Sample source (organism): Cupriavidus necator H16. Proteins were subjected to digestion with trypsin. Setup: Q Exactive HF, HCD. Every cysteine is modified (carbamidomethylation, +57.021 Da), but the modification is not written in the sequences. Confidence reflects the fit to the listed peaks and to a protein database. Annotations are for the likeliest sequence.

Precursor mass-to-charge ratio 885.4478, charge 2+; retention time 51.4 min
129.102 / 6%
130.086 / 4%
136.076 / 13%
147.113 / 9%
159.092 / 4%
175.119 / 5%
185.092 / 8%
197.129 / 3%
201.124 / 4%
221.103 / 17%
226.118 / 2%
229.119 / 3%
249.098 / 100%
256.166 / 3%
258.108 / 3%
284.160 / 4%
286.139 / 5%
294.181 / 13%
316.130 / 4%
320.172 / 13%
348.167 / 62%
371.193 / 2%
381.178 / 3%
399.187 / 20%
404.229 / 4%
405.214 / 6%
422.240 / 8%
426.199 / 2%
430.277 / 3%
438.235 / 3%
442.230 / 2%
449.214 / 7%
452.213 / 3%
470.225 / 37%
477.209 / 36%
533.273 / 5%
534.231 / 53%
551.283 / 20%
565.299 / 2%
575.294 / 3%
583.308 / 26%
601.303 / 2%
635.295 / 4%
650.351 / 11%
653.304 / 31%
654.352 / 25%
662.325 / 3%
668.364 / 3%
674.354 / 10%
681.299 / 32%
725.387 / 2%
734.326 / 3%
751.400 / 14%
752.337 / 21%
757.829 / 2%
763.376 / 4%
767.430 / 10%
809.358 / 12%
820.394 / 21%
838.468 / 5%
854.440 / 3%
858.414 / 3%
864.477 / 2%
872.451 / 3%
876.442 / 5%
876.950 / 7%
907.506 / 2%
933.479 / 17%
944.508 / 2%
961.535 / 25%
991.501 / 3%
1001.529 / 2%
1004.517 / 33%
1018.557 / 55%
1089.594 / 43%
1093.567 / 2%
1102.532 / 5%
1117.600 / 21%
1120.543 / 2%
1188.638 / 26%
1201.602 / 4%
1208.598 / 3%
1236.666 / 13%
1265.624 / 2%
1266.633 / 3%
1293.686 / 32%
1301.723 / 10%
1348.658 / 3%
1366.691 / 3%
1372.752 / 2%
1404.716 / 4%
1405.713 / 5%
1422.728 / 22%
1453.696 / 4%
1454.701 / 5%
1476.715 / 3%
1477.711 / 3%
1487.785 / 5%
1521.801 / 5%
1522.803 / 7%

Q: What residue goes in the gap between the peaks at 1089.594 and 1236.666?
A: Subtraction gives 147.072, which matches the residue mass of phenylalanine (F) (147.068).

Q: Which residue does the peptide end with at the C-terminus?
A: Lysine, i.e. K.

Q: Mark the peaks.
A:
147.113: y(1) +K
294.181: y(2) +F
422.240: y(3) +Q
551.283: y(4) +E
650.351: y(5) +V
751.400: y(6) +T
864.477: y(7) +L
961.535: y(8) +P
1018.557: y(9) +G
1089.594: y(10) +A
1236.666: y(11) +F
1293.686: y(12) +G
1422.728: y(13) +E
1521.801: y(14) +V
249.098: b(2) +[Gln->pyro-Glu]-QH
348.167: b(3) +V
477.209: b(4) +E
534.231: b(5) +G
681.299: b(6) +F
752.337: b(7) +A
809.358: b(8) +G
1120.543: b(11) +PLT
1348.658: b(13) +VE
1476.715: b(14) +Q
129.102: y(1)-H2O
130.086: y(1)-NH3
404.229: y(3)-H2O
405.214: y(3)-NH3
533.273: y(4)-H2O
944.508: y(8)-NH3
1001.529: y(9)-NH3
1404.716: y(13)-H2O
734.326: b(7)-H2O
1102.532: b(11)-H2O
1201.602: b(12)-H2O
601.303: b(12)-H2O 2+
221.103: a(2)
320.172: a(3)
449.214: a(4)
653.304: a(6)
876.442: p-H2O 2+
201.124: TV internal
226.118: AGP internal
229.119: VE internal
258.108: EQ internal
286.139: VEG internal
668.364: PLTVEQ internal
876.950: p-H2O 2+ M+1
1405.713: y(13)-H2O M+1
1477.711: b(14) M+1
1522.803: y(14) M+1

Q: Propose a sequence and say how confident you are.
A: [Gln->pyro-Glu]-QHVEGFAGPLTVEQFK
Match confidence: 99%

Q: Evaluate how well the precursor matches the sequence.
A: Theoretical m/z = 885.4465, thus error = +1.5 ppm.

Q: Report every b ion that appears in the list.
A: b2, b3, b4, b5, b6, b7, b8, b11, b13 and b14.